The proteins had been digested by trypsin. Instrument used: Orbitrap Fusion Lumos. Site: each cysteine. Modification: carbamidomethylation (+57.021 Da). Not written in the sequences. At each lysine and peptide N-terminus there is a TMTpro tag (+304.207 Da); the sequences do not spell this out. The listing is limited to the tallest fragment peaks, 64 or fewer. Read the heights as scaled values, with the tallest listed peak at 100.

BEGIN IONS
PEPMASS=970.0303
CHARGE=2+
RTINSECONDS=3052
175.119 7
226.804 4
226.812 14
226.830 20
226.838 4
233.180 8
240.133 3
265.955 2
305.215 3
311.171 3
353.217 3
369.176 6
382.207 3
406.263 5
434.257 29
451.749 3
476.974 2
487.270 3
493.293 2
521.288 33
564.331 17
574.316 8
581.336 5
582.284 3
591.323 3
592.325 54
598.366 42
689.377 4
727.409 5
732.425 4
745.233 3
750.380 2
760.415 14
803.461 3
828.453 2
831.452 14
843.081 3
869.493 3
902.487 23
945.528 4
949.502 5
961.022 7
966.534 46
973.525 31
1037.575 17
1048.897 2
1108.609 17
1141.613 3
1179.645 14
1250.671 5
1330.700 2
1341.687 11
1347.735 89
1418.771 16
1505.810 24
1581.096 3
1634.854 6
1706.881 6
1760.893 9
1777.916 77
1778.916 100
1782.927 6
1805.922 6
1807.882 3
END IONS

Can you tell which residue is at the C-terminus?
R, arginine.

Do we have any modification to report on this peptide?
Yes, as follows: deamidation on Q12.

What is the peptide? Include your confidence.
ESAPAAAAPAAQ(deam)PALAAR (0.99)

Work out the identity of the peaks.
{"y15+": 1347.735, "b3+": 592.325, "y10+": 966.534, "y6+": 598.366, "b2+": 521.288, "b8+": 973.525, "b1+": 434.257, "y17+": 1505.810, "b7+": 902.487, "y12+": 1108.609, "a3+": 564.331, "y11+": 1037.575, "y16+": 1418.771, "b6+": 831.452, "y13+": 1179.645, "b5+": 760.415, "b12+": 1341.687, "b3-H2O+": 574.316, "y1+": 175.119, "prec-H2O++": 961.022, "PAAQ(deam) internal": 369.176, "a1+": 406.263, "y14+": 1250.671, "y10-NH3+": 949.502, "y7+": 727.409, "y6-NH3+": 581.336, "b4+": 689.377, "a8+": 945.528, "APAA internal": 311.171, "APA internal": 240.133, "PALA internal": 353.217, "cleaved tag": 305.215, "a6+": 803.461, "b10+": 1141.613, "PAAAA internal": 382.207, "a2+": 493.293, "y15-NH3+": 1330.700}

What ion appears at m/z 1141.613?
The m/z 1141.613 peak is b10+, meaning the first 10 residues (ESAPAAAAPA), charge 1+.

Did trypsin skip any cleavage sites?
There are none.

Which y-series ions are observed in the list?
y1, y6, y7, y10, y11, y12, y13, y14, y15, y16 and y17.